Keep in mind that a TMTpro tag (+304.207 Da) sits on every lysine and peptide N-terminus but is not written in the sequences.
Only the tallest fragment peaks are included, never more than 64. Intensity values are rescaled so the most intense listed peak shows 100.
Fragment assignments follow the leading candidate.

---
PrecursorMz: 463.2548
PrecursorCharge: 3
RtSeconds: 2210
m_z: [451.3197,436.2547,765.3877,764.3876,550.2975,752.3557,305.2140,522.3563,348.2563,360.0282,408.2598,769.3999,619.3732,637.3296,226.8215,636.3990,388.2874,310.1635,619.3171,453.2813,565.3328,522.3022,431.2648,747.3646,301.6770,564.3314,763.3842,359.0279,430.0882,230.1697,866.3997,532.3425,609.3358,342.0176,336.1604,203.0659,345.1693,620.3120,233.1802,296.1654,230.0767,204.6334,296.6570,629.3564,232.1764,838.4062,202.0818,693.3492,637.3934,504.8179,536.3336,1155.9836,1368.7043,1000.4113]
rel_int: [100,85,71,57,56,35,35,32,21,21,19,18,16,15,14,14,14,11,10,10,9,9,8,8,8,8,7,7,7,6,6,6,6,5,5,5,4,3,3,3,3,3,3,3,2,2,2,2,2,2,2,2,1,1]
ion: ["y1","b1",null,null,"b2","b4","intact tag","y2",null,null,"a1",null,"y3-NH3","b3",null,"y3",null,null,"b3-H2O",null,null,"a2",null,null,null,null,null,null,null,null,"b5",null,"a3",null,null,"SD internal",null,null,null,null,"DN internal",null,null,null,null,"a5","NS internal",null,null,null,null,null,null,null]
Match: MNSDNAK (confidence 99%)
Calculated mass: 1386.7422 Da | Precursor mass error: +0.2 ppm | Matched intensity: 56% | Bonds covered: 6 of 6 | Neutral mass: 1386.743 Da | Residues whose order the peaks leave open: none

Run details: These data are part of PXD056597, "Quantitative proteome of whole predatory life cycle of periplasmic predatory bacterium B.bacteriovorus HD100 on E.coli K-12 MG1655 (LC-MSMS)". The sample under study is from Bdellovibrio bacteriovorus HD100. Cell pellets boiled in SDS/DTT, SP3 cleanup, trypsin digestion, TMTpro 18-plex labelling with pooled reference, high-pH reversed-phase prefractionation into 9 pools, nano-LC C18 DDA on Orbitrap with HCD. Recorded for this sample: strain: HD100 and K-12 MG1655; material: cell pellet; genotype: wild type; medium: Ca/HEPES buffer. For digestion, trypsin was used. Spectra were acquired on Orbitrap Fusion Lumos.